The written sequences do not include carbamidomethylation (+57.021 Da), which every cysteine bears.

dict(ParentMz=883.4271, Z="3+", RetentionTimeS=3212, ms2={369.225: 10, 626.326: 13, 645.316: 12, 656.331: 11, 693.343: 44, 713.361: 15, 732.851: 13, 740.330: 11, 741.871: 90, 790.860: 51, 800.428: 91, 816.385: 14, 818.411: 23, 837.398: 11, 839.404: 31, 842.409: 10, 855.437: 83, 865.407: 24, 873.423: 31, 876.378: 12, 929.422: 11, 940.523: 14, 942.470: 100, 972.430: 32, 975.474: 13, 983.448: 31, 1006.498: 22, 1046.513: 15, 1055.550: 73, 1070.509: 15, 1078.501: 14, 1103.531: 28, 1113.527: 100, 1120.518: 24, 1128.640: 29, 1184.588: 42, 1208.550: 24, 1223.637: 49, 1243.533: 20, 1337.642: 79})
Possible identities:
  SGVTGESLHDPQQQEISPQETPQR, fairly high, 90%
Elemental formula: C109H174N34O43
Mass error: +4.6 ppm
Explained intensity: 29%
Bond coverage: 6 of 23
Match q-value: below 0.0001
Residues whose order the peaks leave open: S1-D10, P11-Q12, P18-R24
Peak identities: [(713.361, "b(8)-H2O+"), (732.851, "b(14)++"), (855.437, "y(7)+"), (942.470, "y(8)+"), (983.448, "b(10)+"), (1055.550, "y(9)+"), (1184.588, "y(10)+"), (1208.550, "b(12)+")]

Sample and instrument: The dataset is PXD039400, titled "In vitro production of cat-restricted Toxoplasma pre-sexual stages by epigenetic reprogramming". Species listed for the study: Homo sapiens and Toxoplasma gondii RH. The sample: strain: RH AP2XII-1 mAID / AP2XI-2 mAID; material: infected human foreskin fibroblast cells; genotype: AP2XII-1 and AP2XI-2 conditional double knockdown (auxin-inducible degron); treatment: indole-3-acetic acid (AP2 depletion); time: 48 h; medium: DMEM with 10% fetal bovine serum. Protease: trypsin. Instrument: Q Exactive HF.